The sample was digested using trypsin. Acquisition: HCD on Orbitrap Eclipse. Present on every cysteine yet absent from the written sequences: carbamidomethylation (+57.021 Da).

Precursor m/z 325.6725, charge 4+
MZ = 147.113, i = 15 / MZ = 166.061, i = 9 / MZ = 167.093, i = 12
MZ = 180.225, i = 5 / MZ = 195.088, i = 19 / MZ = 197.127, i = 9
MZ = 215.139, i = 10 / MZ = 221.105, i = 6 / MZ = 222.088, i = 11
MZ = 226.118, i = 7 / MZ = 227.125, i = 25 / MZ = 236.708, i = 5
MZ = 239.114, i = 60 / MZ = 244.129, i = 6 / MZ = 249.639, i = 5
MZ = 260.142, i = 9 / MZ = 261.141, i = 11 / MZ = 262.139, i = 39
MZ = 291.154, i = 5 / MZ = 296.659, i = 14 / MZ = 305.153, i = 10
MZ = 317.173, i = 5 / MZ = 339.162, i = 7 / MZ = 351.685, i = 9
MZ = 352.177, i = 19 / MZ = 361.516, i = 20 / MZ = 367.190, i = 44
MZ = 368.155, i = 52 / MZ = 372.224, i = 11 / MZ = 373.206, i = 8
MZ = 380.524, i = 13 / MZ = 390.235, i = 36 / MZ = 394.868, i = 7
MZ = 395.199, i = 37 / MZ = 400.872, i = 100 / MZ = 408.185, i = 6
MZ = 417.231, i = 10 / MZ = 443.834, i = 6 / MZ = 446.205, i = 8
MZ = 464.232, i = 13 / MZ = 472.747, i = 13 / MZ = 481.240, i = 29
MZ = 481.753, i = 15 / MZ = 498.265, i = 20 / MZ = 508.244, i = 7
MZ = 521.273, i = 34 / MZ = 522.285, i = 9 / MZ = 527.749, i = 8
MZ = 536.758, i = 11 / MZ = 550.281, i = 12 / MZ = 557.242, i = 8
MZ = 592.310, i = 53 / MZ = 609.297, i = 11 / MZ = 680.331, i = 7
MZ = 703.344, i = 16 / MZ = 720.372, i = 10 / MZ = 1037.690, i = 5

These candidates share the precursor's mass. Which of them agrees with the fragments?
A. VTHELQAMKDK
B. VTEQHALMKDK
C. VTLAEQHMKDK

Select A (VTHELQAMKDK). Series b and y, matched ions: 13 for A, 8 for B and 8 for C.

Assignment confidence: 0.99
Peak assignments: {"y10+++": 400.872, "int TH": 239.114, "y5": 592.310, "int THE": 368.155, "y9+++": 367.190, "y2": 262.139, "y3": 390.235, "y4": 521.273, "int THEL": 481.240, "y6-NH3++": 352.177, "y6-NH3": 703.344, "y1": 147.113, "y8++": 481.753, "y5++": 296.659, "y8-H2O++": 472.747, "y9++": 550.281, "y3-H2O": 372.224, "y4++": 261.141, "y7++": 417.231, "y6": 720.372, "y6-H2O++": 351.685, "int MK": 260.142, "int AMKD": 446.205, "y3-NH3": 373.206, "y2-H2O": 244.129}